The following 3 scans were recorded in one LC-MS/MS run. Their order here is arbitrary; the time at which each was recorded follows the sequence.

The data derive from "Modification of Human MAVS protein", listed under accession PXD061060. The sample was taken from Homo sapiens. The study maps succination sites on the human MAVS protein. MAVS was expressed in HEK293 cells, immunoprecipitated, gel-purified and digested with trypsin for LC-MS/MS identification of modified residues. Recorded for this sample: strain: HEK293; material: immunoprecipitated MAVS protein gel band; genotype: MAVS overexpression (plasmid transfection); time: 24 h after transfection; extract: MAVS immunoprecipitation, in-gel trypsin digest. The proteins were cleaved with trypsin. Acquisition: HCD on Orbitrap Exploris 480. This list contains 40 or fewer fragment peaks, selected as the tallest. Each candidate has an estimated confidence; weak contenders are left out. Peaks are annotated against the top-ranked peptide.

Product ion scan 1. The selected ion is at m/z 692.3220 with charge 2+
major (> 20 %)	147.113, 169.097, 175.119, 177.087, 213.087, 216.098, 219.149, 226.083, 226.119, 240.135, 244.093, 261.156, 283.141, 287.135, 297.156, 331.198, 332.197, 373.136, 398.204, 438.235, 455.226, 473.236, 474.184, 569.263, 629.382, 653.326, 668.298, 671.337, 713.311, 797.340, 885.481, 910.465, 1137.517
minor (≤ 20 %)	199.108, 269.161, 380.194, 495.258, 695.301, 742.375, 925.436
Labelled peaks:
mz,ion
177.087,y2
473.236,y6
671.337,y8
742.375,y9
910.465,y11
244.093,b2
373.136,b3
474.184,b4
713.311,b7
287.135,y4-H2O
455.226,y6-H2O
653.326,y8-H2O
226.083,b2-H2O
695.301,b7-H2O
216.098,a2
169.097,int PA
199.108,int TP
226.119,int PAG
240.135,int PAA
297.156,int PAGA
398.204,int PAGAT
438.235,int PAAPT
495.258,int PTPAGA
What it could be:
1) NEETPAAPTPAGATG (99%)
RT: 41.1 min

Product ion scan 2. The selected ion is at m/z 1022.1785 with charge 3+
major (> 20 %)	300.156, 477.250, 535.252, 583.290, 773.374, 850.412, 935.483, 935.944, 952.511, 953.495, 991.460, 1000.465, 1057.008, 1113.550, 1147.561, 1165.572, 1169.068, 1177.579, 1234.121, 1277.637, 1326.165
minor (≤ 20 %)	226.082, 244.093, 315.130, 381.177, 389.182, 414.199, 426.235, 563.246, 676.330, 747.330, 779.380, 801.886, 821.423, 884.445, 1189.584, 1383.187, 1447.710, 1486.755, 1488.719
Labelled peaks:
mz,ion
953.495,y9
477.250,y9^2
1165.572,y11
583.290,y11^2
773.374,y15^2
801.886,y16^2
850.412,y17^2
935.944,y19^2
1000.465,y20^2
1057.008,y21^2
1113.550,y22^2
1177.579,y23^2
1234.121,y24^2
1277.637,y25^2
1326.165,y26^2
1383.187,y27^2
1447.710,y28^2
300.156,b3
414.199,b4
952.511,b9
1147.561,y11-H2O
991.460,y20-H2O^2
1169.068,y23-NH3^2
821.423,b8-H2O
935.483,b9-NH3
226.082,int EN-H2O
244.093,int EN
315.130,int AEN
381.177,int PPAD
426.235,int PSIQ
535.252,int PGPPAD
What it could be:
1) VAENPSIQLLEGNPGPPADPDGGPRPQADR (99%)
RT: 58.5 min

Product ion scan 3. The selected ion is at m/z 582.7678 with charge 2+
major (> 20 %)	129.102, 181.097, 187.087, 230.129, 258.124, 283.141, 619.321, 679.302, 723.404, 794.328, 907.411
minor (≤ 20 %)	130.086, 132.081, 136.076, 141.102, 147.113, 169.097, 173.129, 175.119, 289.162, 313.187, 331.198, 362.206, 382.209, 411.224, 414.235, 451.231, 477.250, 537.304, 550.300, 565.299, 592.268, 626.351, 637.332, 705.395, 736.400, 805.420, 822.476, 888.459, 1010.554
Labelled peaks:
mz,ion
175.119,y1
289.162,y2
592.268,y5
679.302,y6
794.328,y7
907.411,y8
258.124,b2
230.129,a2
What it could be:
1) AWLDSSSENR (99%)
RT: 42.6 min